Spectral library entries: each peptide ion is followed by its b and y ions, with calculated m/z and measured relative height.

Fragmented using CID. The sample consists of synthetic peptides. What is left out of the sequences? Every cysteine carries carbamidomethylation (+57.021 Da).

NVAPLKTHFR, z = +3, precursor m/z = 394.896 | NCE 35
175.119  1.0 y1
214.119  9.7 b2
230.127  0.2 y3²⁺
280.651  0.5 y4²⁺
285.156  2.9 b3
312.197  0.1 b6²⁺
322.187  3.7 y2
344.698  0.3 y5²⁺
362.721  0.2 b7²⁺
382.208  5.4 b4
401.240  0.5 y6²⁺
431.251  0.4 b8²⁺
449.767  21.1 y7²⁺
459.246  0.3 y3
485.285  100.0 y8²⁺
495.293  0.1 b5
534.819  3.1 y9²⁺
560.294  0.6 y4
623.388  0.1 b6
688.389  0.2 y5
724.435  0.1 b7
801.473  0.1 y6
898.526  0.1 y7

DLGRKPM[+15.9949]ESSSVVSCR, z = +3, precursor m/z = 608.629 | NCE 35
175.119  4.0 y1
229.118  6.7 b2
261.129  0.7 y4²⁺
286.140  2.5 b3
334.198  1.0 b6²⁺
335.150  2.8 y2
354.179  2.7 y6²⁺
407.716  3.6 b7²⁺
422.182  15.2 y3
441.211  6.8 y8²⁺
442.241  10.9 b4
472.237  9.7 b8²⁺
505.732  5.4 y9²⁺
515.753  15.6 b9²⁺
521.250  45.4 y4
559.269  24.2 b10²⁺
570.336  100.0 b5
579.250  17.7 y10²⁺
602.785  38.0 b11²⁺
620.318  26.0 y5
627.776  15.7 y11²⁺
652.319  9.6 b12²⁺
667.389  6.3 b6
691.824  7.0 y12²⁺
701.853  6.7 b13²⁺
707.350  38.6 y6
745.369  9.5 b14²⁺
769.874  5.8 y13²⁺
794.383  29.7 y7
798.385  31.7 y14²⁺
814.424  10.0 b7
825.385  9.5 b15²⁺
881.415  17.5 y8
943.467  4.5 b8
1010.457  5.1 y9
1030.499  0.8 b9
1117.531  0.7 b10
1157.493  0.6 y10
1204.563  0.1 b11
1303.631  0.2 b12
1382.640  0.1 y12

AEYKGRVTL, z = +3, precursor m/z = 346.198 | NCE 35
132.102  1.8 y1
201.087  14.5 b2
233.150  0.4 y2
246.626  0.5 b4²⁺
273.174  0.2 y5²⁺
275.137  0.1 b5²⁺
332.218  0.2 y3
337.221  1.3 y6²⁺
353.188  1.5 b6²⁺
364.150  0.3 b3
402.722  0.8 b7²⁺
418.753  100.0 y7²⁺
453.246  10.8 b8²⁺
483.274  23.1 y8²⁺
488.319  0.2 y4
492.245  0.1 b4
545.341  1.4 y5
549.267  0.1 b5
673.436  0.1 y6
705.368  1.1 b6

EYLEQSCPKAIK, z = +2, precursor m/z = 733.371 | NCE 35
260.197  11.1 y2
293.113  22.8 b2
331.234  22.4 y3
406.197  11.7 b3
459.329  4.9 y4
466.255  6.8 y8²⁺
530.776  23.5 y9²⁺
535.240  13.1 b4
556.382  66.1 y5
568.258  0.6 b9²⁺
587.318  95.8 y10²⁺
603.777  4.5 b10²⁺
660.319  4.2 b11²⁺
663.298  8.2 b5
668.850  32.4 y11²⁺
716.412  55.5 y6
750.330  5.7 b6
803.444  100.0 y7
910.361  8.4 b7
931.503  72.9 y8
1007.414  0.6 b8
1060.546  67.3 y9
1135.509  5.5 b9
1173.630  21.3 y10
1206.546  21.5 b10
1319.630  43.8 b11
1336.693  0.5 y11

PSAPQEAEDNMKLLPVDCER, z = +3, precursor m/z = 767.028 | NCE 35
256.129  6.8 b3
290.113  0.8 y4²⁺
304.162  0.7 y2
353.182  1.8 b4
388.174  11.0 y6²⁺
444.716  2.7 y7²⁺
464.192  23.7 y3
481.241  5.7 b5
501.258  1.5 y8²⁺
565.305  6.7 y9²⁺
579.219  9.9 y4
610.283  9.3 b6
630.826  7.7 y10²⁺
649.788  4.7 b12²⁺
678.288  4.4 y5
681.320  9.3 b7
687.847  17.8 y11²⁺
706.330  46.2 b13²⁺
745.361  20.3 y12²⁺
775.340  100.0 y6
809.882  5.8 y13²⁺
810.363  14.2 b8
811.398  3.9 b15²⁺
845.400  19.5 y14²⁺
888.424  30.8 y7
909.922  9.4 y15²⁺
925.390  10.3 b9
973.951  4.1 y16²⁺
998.461  0.8 b18²⁺
1001.508  27.4 y8
1039.433  4.5 b10
1062.982  2.2 b19²⁺
1129.603  5.6 y9
1170.473  6.8 b11
1260.644  0.9 y10
1298.568  4.9 b12
1374.687  2.9 y11
1489.714  1.0 y12
1524.736  2.1 b14
1618.756  0.2 y13
1946.895  0.2 y16

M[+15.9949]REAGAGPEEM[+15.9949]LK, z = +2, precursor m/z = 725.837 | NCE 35
260.197  14.7 y2
304.144  11.2 b2
345.155  1.2 b7²⁺
381.689  0.7 y6²⁺
407.232  36.2 y3
410.199  1.1 y7²⁺
433.186  21.2 b3
458.203  5.3 b9²⁺
474.229  3.2 y9²⁺
504.223  33.2 b4
509.747  1.0 y10²⁺
522.724  23.2 b10²⁺
536.275  71.9 y4
561.245  26.0 b5
574.269  5.2 y11²⁺
596.242  60.8 b11²⁺
632.282  69.5 b6
652.319  47.1 y12²⁺
652.784  47.1 b12²⁺
689.304  65.5 b7
762.370  27.6 y6
786.356  4.1 b8
819.392  57.8 y7
890.429  13.5 y8
915.399  100.0 b9
947.450  38.3 y9
1018.487  26.1 y10
1044.442  72.1 b10
1147.530  24.1 y11
1191.477  28.3 b11
1303.631  4.7 y12
1304.561  66.7 b12

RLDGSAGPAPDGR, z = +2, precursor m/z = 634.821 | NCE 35
232.140  54.7 y2
270.192  4.6 b2
300.659  0.1 b6²⁺
329.169  0.5 b7²⁺
335.169  0.1 y7²⁺
347.167  0.5 y3
370.688  0.2 y8²⁺
377.696  0.3 b8²⁺
385.219  42.2 b3
413.214  0.3 b9²⁺
414.204  0.2 y9²⁺
442.241  1.2 b4
442.715  1.2 y10²⁺
444.220  3.0 y4
500.228  0.2 y11²⁺
515.257  0.6 y5
529.273  1.7 b5
547.765  0.4 b12²⁺
556.770  0.6 y12²⁺
600.310  3.9 b6
612.310  6.0 y6
657.331  3.8 b7
669.331  4.7 y7
740.369  2.5 y8
754.384  0.9 b8
825.421  18.7 b9
827.401  2.0 y9
884.422  54.4 y10
922.474  0.7 b10
999.449  4.2 y11
1037.501  100.0 b11
1094.522  3.1 b12
1112.533  5.1 y12

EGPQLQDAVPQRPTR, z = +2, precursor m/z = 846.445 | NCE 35
276.167  0.3 y2
284.124  0.4 b3
373.219  4.5 y3
412.183  1.2 b4
427.254  0.7 y7²⁺
462.772  17.0 y8²⁺
520.286  1.3 y9²⁺
525.267  2.6 b5
529.320  1.0 y4
584.315  2.2 y10²⁺
640.857  4.0 y11²⁺
653.325  2.3 b6
657.379  0.6 y5
660.339  1.3 b12²⁺
704.886  0.7 y12²⁺
708.865  0.5 b13²⁺
753.413  7.8 y13²⁺
754.432  15.0 y6
759.389  1.9 b14²⁺
768.352  18.4 b7
781.924  100.0 y14²⁺
853.500  1.2 y7
924.537  51.1 y8
938.458  4.1 b9
1035.510  0.4 b10
1039.564  2.8 y9
1163.569  1.1 b11
1167.623  1.0 y10
1280.707  0.6 y11
1319.670  3.4 b12
1416.723  0.2 b13
1517.771  2.7 b14
1562.840  0.2 y14

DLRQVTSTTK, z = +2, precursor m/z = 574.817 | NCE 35
229.118  0.4 b2
248.160  2.4 y2
269.148  0.2 y5²⁺
349.208  1.5 y3
357.201  0.5 b6²⁺
382.711  0.3 y7²⁺
385.219  1.5 b3
436.240  2.7 y4
451.241  0.5 b8²⁺
460.762  2.3 y8²⁺
501.764  1.1 b9²⁺
513.278  0.9 b4
517.304  100.0 y9²⁺
537.288  3.3 y5
612.346  2.9 b5
636.356  1.0 y6
713.394  3.2 b6
764.415  2.6 y7
800.426  2.6 b7
901.474  5.2 b8
920.516  1.1 y8
1002.521  8.1 b9
1033.600  0.1 y9

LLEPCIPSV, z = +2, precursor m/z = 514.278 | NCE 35
205.118  4.3 y2
227.175  29.2 b2
302.171  80.1 y3
356.218  22.1 b3
415.255  10.7 y4
453.271  2.3 b4
613.301  3.4 b5
672.339  30.4 y6
726.385  100.0 b6
801.381  1.6 y7
823.438  2.1 b7
910.470  5.0 b8
914.465  0.1 y8

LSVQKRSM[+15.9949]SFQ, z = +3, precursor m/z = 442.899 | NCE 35
147.076  14.1 y1
201.123  7.9 b2
294.145  2.1 y2
300.192  0.4 b3
356.727  1.4 b6²⁺
381.177  1.1 y3
386.176  6.6 y6²⁺
400.243  8.1 b7²⁺
428.250  32.0 b4
450.224  0.6 y7²⁺
473.761  2.6 b8²⁺
514.253  6.9 y8²⁺
517.277  9.9 b9²⁺
528.212  0.8 y4
556.345  2.2 b5
563.787  43.8 y9²⁺
590.811  100.0 b10²⁺
607.303  35.6 y10²⁺
615.244  0.7 y5
712.446  0.4 b6
771.345  0.5 y6
799.478  0.1 b7
899.440  0.1 y7
946.514  0.1 b8